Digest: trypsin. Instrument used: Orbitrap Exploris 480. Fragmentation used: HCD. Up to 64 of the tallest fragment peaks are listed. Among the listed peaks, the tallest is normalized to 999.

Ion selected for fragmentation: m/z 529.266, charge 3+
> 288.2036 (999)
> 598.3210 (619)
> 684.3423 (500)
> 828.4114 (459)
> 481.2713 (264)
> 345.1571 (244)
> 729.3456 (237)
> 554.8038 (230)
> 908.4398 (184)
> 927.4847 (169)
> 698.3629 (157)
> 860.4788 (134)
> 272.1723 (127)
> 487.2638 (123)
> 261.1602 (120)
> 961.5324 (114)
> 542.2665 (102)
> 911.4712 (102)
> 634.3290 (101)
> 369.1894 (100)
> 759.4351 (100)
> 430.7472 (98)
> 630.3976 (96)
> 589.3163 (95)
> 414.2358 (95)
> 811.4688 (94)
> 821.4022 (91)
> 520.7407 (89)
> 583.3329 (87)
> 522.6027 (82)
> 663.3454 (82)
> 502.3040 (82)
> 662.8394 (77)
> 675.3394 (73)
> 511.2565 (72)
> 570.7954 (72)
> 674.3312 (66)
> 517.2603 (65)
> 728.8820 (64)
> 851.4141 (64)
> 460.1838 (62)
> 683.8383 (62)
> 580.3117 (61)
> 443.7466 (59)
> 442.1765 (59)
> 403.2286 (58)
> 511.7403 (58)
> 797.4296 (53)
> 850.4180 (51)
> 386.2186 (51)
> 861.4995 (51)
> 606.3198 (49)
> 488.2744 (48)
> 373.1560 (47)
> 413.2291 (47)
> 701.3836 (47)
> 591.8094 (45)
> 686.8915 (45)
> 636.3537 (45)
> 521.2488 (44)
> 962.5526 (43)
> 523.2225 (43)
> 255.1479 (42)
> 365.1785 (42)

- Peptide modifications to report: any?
  No, nothing to report.

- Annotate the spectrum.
    288.2036 y2
  373.1560 b4-H2O
  403.2286 y3
  430.7472 y7++
  460.1838 b5-H2O
  481.2713 y8++
  502.3040 y4
  554.8038 y9++
  589.3163 y10-H2O++
  598.3210 y10++
  630.3976 y5
  662.8394 y11-H2O++
  663.3454 y11-NH3++
  728.8820 y13++
  759.4351 y6
  860.4788 y7
  961.5324 y8

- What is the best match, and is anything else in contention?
  EGGFSFTTEKVDIR
Chance of being right: 99%